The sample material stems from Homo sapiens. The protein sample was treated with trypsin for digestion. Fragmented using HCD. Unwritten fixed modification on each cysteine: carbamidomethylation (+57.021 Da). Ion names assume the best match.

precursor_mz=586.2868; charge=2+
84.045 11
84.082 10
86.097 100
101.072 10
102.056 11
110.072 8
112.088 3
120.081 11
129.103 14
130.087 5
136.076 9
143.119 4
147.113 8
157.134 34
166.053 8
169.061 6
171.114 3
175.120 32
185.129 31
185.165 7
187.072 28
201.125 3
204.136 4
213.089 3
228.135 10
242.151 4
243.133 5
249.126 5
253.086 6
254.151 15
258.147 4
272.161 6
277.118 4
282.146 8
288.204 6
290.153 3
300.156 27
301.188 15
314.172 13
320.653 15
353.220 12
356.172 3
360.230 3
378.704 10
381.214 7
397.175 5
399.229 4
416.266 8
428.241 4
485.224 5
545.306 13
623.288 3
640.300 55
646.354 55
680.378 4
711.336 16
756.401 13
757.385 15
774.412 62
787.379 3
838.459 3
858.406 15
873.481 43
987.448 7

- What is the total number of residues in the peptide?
  The peptide has 10 residues.

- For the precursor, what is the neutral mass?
  Computed: 1170.559 Da. Method: (m/z − 1.00728) × 2.

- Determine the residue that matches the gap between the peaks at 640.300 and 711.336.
  The gap equals 71.036 and corresponds to alanine (A), which has a residue mass of 71.037.

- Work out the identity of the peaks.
  175.12 -> y1; 640.30 -> y5; 320.65 -> y5²⁺; 711.34 -> y6; 356.17 -> y6²⁺; 858.41 -> y7; 987.45 -> y8; 185.13 -> b2; 314.17 -> b3; 485.22 -> y8-H2O²⁺; 157.13 -> a2; 84.05 -> imm(E-H2O); 86.10 -> imm(L/I); 102.06 -> imm(E); 110.07 -> imm(H); 112.09 -> imm(R-NH3); 120.08 -> imm(F)

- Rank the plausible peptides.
  ALEFAPACHR (confidence 0.99)

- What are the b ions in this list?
  b2 and b3.

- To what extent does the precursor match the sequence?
  The m/z should be 586.2875 in theory, so the error is -1.2 ppm.

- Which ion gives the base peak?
  Ion: imm(L/I). m/z: 86.097. Corresponds to the immonium ion of leucine or isoleucine.